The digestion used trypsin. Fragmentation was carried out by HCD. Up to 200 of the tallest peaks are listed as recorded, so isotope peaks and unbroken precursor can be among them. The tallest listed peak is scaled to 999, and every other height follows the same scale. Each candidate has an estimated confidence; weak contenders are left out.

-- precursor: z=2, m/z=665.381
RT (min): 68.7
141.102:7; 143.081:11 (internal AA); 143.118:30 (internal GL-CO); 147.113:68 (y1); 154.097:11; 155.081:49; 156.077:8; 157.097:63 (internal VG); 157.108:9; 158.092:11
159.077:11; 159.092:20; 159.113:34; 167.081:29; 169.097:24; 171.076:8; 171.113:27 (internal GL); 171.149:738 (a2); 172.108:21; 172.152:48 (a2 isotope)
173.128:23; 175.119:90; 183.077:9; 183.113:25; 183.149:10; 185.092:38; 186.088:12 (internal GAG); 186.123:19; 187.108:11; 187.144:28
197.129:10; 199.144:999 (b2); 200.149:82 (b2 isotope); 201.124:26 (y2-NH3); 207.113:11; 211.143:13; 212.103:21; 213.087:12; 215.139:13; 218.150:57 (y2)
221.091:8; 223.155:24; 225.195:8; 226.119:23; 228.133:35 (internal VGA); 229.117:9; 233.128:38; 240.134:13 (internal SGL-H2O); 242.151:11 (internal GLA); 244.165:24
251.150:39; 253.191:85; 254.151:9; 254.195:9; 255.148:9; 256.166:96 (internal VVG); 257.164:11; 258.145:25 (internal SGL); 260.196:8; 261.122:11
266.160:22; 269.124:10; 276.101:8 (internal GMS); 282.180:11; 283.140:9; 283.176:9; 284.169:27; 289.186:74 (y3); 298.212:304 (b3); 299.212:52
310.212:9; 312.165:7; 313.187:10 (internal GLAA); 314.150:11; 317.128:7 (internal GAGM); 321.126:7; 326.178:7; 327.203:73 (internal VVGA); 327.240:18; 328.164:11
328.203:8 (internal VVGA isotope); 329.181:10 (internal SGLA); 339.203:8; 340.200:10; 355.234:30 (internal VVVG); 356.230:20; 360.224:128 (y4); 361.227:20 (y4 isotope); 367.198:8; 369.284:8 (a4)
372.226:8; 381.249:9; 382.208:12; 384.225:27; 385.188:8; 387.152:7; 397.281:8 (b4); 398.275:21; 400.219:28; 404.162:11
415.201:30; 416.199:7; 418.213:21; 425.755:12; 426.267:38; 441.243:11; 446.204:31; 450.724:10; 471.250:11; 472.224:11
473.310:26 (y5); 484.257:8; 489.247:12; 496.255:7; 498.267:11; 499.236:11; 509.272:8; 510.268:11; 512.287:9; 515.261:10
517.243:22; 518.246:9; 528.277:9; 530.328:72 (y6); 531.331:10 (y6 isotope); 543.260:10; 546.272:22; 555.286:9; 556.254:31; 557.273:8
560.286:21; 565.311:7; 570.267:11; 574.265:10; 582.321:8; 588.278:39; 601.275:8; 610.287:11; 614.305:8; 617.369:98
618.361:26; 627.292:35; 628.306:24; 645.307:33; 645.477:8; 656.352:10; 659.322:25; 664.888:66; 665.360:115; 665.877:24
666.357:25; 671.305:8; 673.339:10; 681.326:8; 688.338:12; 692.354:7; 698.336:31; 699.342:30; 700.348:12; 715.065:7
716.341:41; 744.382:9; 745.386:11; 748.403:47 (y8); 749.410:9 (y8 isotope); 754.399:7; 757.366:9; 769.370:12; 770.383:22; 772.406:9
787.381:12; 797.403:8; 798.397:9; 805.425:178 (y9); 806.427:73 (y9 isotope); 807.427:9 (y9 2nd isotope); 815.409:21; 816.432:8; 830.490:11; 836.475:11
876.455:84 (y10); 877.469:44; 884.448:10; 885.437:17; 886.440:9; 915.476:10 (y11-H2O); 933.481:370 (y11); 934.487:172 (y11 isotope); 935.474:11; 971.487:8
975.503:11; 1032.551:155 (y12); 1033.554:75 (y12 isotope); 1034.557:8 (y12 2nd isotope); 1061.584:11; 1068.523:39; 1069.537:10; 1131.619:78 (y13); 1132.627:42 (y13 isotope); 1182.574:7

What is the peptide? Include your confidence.
VVVVGAGMSGLAAAK (99%)
Likely co-fragmented peptide: GSKGGPGSAVSPYPSFNPSSDVDALHK [z=4] - y2 284.169, b8 628.306, b9 699.342, y8 884.448, b11 885.437, y11 1182.574